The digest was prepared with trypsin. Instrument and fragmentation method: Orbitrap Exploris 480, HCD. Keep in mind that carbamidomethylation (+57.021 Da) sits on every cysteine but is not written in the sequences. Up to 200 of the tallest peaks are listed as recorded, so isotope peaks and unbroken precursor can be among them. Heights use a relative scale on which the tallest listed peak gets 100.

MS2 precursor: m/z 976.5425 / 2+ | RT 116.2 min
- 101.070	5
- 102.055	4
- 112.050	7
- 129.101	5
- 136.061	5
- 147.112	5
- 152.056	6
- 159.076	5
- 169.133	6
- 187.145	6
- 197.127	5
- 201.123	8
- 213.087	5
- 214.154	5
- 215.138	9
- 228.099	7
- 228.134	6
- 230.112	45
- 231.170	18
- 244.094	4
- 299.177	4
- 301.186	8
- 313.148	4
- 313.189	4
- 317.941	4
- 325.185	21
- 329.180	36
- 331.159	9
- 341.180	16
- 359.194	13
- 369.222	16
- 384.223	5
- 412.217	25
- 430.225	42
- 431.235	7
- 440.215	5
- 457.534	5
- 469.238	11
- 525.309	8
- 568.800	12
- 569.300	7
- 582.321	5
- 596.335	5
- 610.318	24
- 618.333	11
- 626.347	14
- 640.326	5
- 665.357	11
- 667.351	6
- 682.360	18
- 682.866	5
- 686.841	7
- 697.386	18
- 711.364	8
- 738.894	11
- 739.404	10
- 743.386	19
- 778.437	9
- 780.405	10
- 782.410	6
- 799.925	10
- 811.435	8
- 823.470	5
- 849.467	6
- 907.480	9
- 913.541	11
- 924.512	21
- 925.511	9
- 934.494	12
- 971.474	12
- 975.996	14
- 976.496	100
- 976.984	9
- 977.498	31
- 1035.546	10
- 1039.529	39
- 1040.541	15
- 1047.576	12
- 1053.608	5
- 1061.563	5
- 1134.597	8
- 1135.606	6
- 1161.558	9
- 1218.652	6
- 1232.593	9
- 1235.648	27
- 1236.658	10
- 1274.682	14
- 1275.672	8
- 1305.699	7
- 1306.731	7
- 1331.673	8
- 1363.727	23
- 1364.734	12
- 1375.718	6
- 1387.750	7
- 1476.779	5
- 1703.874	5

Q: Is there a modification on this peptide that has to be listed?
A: Nope.

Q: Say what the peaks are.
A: y2 231.170; y9 913.541; b2 159.076; b3 230.112; b4 329.180; b5 430.225; b7 626.347; b8 697.386; b9 811.435; b10 924.512; b11 1039.529; b13 1235.648; b14 1363.727; b15 1476.779; b5-H2O 412.217; b10-NH3 907.480; b13-NH3 1218.652; b18-H2O 1703.874; a4 301.186; int. GAV 228.134; int. PVQ 325.185; int. LSGT 359.194; int. NLDP 440.215; int. PVQLSG 582.321; int. PVANLD 610.318; imm(Q) 101.070; b10 iso1 925.511; b11 iso1 1040.541; b13 iso1 1236.658; b14 iso1 1364.734

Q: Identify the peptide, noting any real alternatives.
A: TGAVTPVANLDPVQLSGTIV (very strong)

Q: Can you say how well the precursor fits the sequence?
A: +4.0 ppm, based on a calculated m/z of 976.5386.

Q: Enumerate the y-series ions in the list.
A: y2 and y9.

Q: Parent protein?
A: DNA ligase (ligA, A0A139KQI5, Bacteroides intestinalis), residues 357 to 376.

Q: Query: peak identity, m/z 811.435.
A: Identity of m/z 811.435: b9 - the first 9 residues (TGAVTPVAN), charge 1+.